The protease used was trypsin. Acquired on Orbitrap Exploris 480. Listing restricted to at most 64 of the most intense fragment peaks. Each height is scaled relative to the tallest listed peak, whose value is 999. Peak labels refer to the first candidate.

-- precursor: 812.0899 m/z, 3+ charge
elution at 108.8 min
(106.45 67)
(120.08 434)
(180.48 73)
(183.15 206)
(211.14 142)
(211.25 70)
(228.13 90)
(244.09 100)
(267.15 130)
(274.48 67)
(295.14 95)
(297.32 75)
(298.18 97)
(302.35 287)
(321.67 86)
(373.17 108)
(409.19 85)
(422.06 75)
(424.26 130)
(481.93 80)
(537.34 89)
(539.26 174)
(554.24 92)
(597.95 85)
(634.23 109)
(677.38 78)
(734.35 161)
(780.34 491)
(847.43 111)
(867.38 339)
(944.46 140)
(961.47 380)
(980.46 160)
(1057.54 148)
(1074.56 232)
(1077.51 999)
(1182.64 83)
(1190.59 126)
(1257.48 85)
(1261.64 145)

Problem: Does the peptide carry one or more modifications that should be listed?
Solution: No, none.

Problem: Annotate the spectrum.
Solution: 554.24 -> y4; 780.34 -> y6; 867.38 -> y7; 980.46 -> y8; 1077.51 -> y9; 539.26 -> y9^2; 1190.59 -> y10; 1261.64 -> y11; 295.14 -> b2; 409.19 -> b3; 734.35 -> b6; 847.43 -> b7; 961.47 -> b8; 1074.56 -> b9; 373.17 -> y3-H2O; 944.46 -> b8-NH3; 1057.54 -> b9-NH3; 267.15 -> a2; 183.15 -> internal LP-CO; 211.14 -> internal LP; 228.13 -> internal LN; 244.09 -> internal NE; 424.26 -> internal PVLN; 634.23 -> internal PEYED; 120.08 -> F immonium

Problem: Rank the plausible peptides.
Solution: FFNEPVLNIVALPLSPEYEDK (very strong)